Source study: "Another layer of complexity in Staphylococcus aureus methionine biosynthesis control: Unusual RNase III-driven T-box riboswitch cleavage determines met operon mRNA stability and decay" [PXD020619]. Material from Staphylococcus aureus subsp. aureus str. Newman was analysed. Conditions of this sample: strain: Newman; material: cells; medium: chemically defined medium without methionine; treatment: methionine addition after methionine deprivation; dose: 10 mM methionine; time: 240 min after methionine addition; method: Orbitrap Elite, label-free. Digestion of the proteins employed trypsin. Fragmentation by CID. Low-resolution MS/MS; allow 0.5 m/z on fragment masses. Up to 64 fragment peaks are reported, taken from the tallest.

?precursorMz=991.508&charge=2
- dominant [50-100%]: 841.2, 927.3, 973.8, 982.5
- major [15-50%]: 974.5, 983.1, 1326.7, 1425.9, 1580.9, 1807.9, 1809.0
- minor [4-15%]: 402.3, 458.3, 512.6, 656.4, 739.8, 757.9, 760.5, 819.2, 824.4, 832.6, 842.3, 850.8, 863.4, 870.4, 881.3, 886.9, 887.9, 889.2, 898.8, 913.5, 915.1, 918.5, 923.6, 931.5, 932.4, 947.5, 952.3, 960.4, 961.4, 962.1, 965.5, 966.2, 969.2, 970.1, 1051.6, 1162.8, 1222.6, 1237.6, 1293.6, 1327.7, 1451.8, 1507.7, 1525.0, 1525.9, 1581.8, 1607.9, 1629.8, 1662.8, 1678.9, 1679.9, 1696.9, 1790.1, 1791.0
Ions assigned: 402.3 -> y3; 760.5 -> y7; 923.6 -> y8; 1051.6 -> y9; 1326.7 -> y11; 1425.9 -> y12; 1525.0 -> y13; 841.2 -> y14^2; 898.8 -> y15^2; 927.3 -> y16^2; 458.3 -> b4; 656.4 -> b6; 931.5 -> b8; 1222.6 -> b10; 1293.6 -> b11; 1451.8 -> b13; 1580.9 -> b14; 1679.9 -> b15; 1807.9 -> b16; 913.5 -> b8-H2O; 1662.8 -> b15-NH3; 1790.1 -> b16-H2O; 982.5 -> p-H2O^2; 1327.7 -> y11 M+1; 1525.9 -> y13 M+1; 1581.8 -> b14 M+1; 1809.0 -> b16 M+1
Assignment: EGDRVVFQQYAGTEVKR
Certainty: 0.99
Modifications: none; Monoisotopic mass: 1981.0017 Da; Bonds covered: 14 of 16; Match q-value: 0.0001; Organism: Staphylococcus aureus